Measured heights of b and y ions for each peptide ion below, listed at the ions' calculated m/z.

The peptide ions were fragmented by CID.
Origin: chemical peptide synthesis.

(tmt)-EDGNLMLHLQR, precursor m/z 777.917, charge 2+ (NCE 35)
(303.178) 4 y2
(333.706) 2 y5++
(359.213) 18 b1
(399.226) 3 y6++
(416.262) 13 y3
(474.240) 74 b2
(512.790) 2 y8++
(531.261) 5 b3
(541.300) 5 y9++
(553.320) 30 y4
(570.289) 35 b8++
(598.814) 2 y10++
(626.831) 19 b9++
(645.304) 15 b4
(666.405) 18 y5
(690.861) 26 b10++
(758.388) 22 b5
(797.445) 17 y6
(889.429) 38 b6
(910.529) 15 y7
(1002.513) 56 b7
(1024.572) 9 y8
(1081.594) 100 y9
(1139.572) 20 b8
(1196.620) 24 y10
(1252.656) 11 b9
(1380.714) 22 b10

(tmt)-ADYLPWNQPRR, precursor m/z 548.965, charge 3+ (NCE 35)
(175.119) 16 y1
(301.207) 3 b1
(331.220) 12 y2
(335.691) 3 y5++
(416.234) 56 b2
(428.273) 12 y3
(477.257) 22 y7++
(533.799) 22 y8++
(556.331) 6 y4
(579.298) 41 b3
(615.331) 91 y9++
(670.374) 6 y5
(672.844) 3 y10++
(692.382) 100 b4
(735.888) 50 b10++
(856.454) 3 y6
(953.506) 3 y7
(975.514) 3 b6

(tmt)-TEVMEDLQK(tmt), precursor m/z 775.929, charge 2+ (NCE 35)
(331.218) 8 b1
(376.276) 18 y1
(460.260) 36 b2
(504.334) 11 y2
(559.329) 26 b3
(617.418) 100 y3
(690.369) 17 b4
(732.445) 22 y4
(819.412) 18 b5
(861.488) 19 y5
(934.439) 92 b6
(992.528) 29 y6
(1047.523) 13 b7
(1091.597) 25 y7
(1175.582) 17 b8
(1220.639) 12 y8

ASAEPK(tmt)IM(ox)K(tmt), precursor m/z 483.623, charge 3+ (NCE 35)
(230.114) 4 b3
(318.701) 2 y3++
(359.156) 11 b4
(376.276) 10 y1
(407.237) 10 b6++
(456.209) 5 b5
(463.779) 8 b7++
(497.330) 2 y4++
(523.311) 11 y2
(537.297) 6 b8++
(545.857) 100 y5++
(610.378) 7 y6++
(636.395) 4 y3
(645.896) 10 y7++
(689.412) 1 y8++

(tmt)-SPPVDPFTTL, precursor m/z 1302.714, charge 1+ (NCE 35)
(578.318) 2 y5
(610.376) 4 b4
(725.403) 100 b5
(969.524) 3 b7
(986.519) 54 y9
(1070.572) 2 b8
(1171.620) 4 b9

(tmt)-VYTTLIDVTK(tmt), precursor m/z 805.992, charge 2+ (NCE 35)
(329.239) 23 b1
(376.276) 22 y1
(477.323) 26 y2
(492.302) 20 b2
(576.392) 100 y3
(593.350) 18 b3
(691.419) 45 y4
(694.397) 30 b4
(807.481) 4 b5
(917.587) 18 y6
(920.565) 29 b6
(1018.635) 22 y7
(1035.592) 73 b7
(1119.682) 24 y8
(1134.661) 16 b8
(1235.708) 7 b9
(1282.746) 36 y9

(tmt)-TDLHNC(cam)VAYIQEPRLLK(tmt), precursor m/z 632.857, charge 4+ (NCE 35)
(331.218) 3 b1
(348.698) 12 b4++
(376.276) 4 y1
(405.719) 18 b5++
(428.303) 35 y5++
(446.245) 64 b2
(463.620) 3 y9+++
(485.734) 18 b6++
(487.299) 1 y10+++
(489.360) 9 y2
(492.824) 3 y6++
(535.269) 18 b7++
(556.853) 6 y7++
(559.329) 13 b3
(570.787) 17 b8++
(602.444) 3 y3
(611.680) 19 y13+++
(613.395) 17 y8++
(652.319) 10 b9++
(657.366) 9 y14+++
(694.927) 53 y9++
(696.388) 27 b4
(708.861) 5 b10++
(730.445) 100 y10++
(772.890) 1 b11++
(779.980) 40 y11++
(810.431) 1 b5
(837.411) 13 b12++
(855.598) 1 y5
(859.995) 29 y12++
(917.016) 37 y13++

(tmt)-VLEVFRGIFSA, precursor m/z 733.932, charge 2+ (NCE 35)
(324.155) 6 y3
(329.239) 47 b1
(399.219) 3 y7++
(442.323) 29 b2
(487.305) 44 b6++
(494.261) 5 y5
(513.274) 2 y9++
(515.816) 4 b7++
(569.816) 100 y10++
(571.365) 53 b3
(572.358) 64 b8++
(645.892) 9 b9++
(650.362) 13 y6
(670.434) 33 b4
(689.408) 6 b10++
(797.430) 12 y7
(817.502) 11 b5
(896.499) 25 y8
(973.603) 4 b6
(1025.542) 13 y9
(1030.625) 1 b7
(1138.625) 28 y10
(1143.709) 4 b8

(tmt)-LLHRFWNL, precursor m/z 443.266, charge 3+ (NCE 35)
(132.102) 1 y1
(246.145) 1 y2
(297.202) 2 b3++
(375.253) 5 b4++
(456.338) 2 b2
(541.827) 13 b6++
(598.848) 100 b7++
(735.394) 2 y5

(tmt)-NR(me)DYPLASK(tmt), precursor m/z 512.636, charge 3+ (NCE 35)
(188.642) 2 y1++
(257.669) 4 b2++
(315.182) 100 b3++
(324.218) 3 y4++
(344.213) 3 b1
(372.744) 9 y5++
(376.276) 15 y1
(396.714) 21 b4++
(445.240) 16 b5++
(454.276) 2 y6++
(463.308) 44 y2
(501.782) 37 b6++
(534.345) 50 y3
(537.301) 16 b7++
(580.817) 4 b8++
(596.848) 2 y8++
(629.357) 8 b3
(647.429) 16 y4
(744.482) 20 y5
(792.420) 4 b4
(907.545) 21 y6
(1002.557) 1 b6
(1022.572) 1 y7

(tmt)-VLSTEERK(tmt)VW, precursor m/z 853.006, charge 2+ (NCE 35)
(329.239) 11 b1
(442.323) 11 b2
(473.787) 3 y5++
(522.798) 1 b7++
(529.355) 5 b3
(588.832) 2 y7++
(630.402) 5 b4
(632.348) 6 y8++
(661.423) 9 y3
(688.890) 7 y9++
(701.427) 33 b8++
(750.961) 100 b9++
(759.445) 47 b5
(817.525) 31 y4
(888.488) 17 b6
(946.567) 21 y5
(1044.589) 8 b7
(1075.610) 3 y6
(1176.657) 5 y7
(1263.689) 10 y8
(1376.774) 16 y9

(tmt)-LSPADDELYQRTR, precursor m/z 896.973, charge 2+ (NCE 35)
(276.167) 1 y2
(343.254) 10 b1
(430.286) 17 b2
(432.268) 2 y3
(483.262) 2 y7++
(540.775) 5 y8++
(560.326) 2 y4
(598.376) 5 b4
(682.334) 5 y11++
(713.403) 100 b5
(723.390) 2 y5
(725.850) 7 y12++
(759.393) 1 b11++
(809.917) 25 b12++
(828.430) 73 b6
(836.474) 13 y6
(957.473) 12 b7
(965.516) 60 y7
(1070.557) 7 b8
(1080.543) 56 y8
(1195.570) 2 y9
(1233.620) 2 b9
(1266.607) 4 y10
(1361.679) 1 b10
(1363.660) 4 y11
(1450.692) 2 y12
(1517.780) 2 b11
(1618.827) 4 b12

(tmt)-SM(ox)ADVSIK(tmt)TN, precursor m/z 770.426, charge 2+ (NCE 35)
(317.202) 8 b1
(464.238) 4 b2
(535.275) 4 b3
(591.366) 24 y3
(612.329) 4 y9++
(650.302) 72 b4
(653.876) 68 b8++
(704.450) 76 y4
(749.370) 36 b5
(791.482) 24 y5
(836.402) 8 b6
(890.551) 100 y6
(949.486) 8 b7
(1005.578) 16 y7
(1076.615) 16 y8
(1223.650) 4 y9